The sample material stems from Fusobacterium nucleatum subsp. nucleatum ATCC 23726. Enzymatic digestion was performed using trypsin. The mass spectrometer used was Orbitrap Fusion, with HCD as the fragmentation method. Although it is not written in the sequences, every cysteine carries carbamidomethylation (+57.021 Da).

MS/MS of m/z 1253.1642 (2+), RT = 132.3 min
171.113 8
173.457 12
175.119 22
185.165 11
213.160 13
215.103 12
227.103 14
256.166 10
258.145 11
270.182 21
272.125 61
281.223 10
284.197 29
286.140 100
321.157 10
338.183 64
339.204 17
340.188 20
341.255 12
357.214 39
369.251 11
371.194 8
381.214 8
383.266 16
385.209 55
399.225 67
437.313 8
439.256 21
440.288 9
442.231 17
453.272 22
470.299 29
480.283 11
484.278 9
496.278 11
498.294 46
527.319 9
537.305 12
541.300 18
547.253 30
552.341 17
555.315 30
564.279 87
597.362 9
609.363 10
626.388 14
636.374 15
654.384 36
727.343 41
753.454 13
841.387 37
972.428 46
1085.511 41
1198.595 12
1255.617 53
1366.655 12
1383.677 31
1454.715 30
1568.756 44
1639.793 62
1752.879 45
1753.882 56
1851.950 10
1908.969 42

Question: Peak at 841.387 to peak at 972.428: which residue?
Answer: A difference of 131.041 is observed; it matches methionine (M), residue mass 131.040.

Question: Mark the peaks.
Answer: y1 +R at 175.12, y2 +Y at 338.18, y4 +PE at 564.28, y5 +Y at 727.34, y6 +N at 841.39, y7 +M at 972.43, y8 +L at 1085.51, y9 +L at 1198.60, y10 +G at 1255.62, y11 +Q at 1383.68, y12 +A at 1454.72, y13 +N at 1568.76, y14 +A at 1639.79, y15 +I at 1752.88, y16 +V at 1851.95, y17 +G at 1908.97, b2 +VD at 215.10, b3 +G at 272.13, b4 +L at 385.21, b5 +L at 498.29, b6 +V at 597.36, b7 +G at 654.38, b8 +V at 753.45, y2-NH3 at 321.16, y4-NH3 at 547.25, y11-NH3 at 1366.66, b5-H2O at 480.28, b7-H2O at 636.37, a4 at 357.21, a5 at 470.30, a7 at 626.39, int(GL) at 171.11, int(LV-CO) at 185.17, int(LV) at 213.16, int(PE) at 227.10, int(VGV) at 256.17, int(LVG) at 270.18, int(GLL) at 284.20, int(DGL) at 286.14, int(LVGV) at 369.25, int(GLLV) at 383.27, int(DGLL) at 399.23, y15 13C at 1753.88

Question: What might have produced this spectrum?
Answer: VDGLLVGVIANAQGLLMNYPEYR, probability 99%

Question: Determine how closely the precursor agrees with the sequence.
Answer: The mass error is +1.6 ppm, as the calculated m/z is 1253.1621.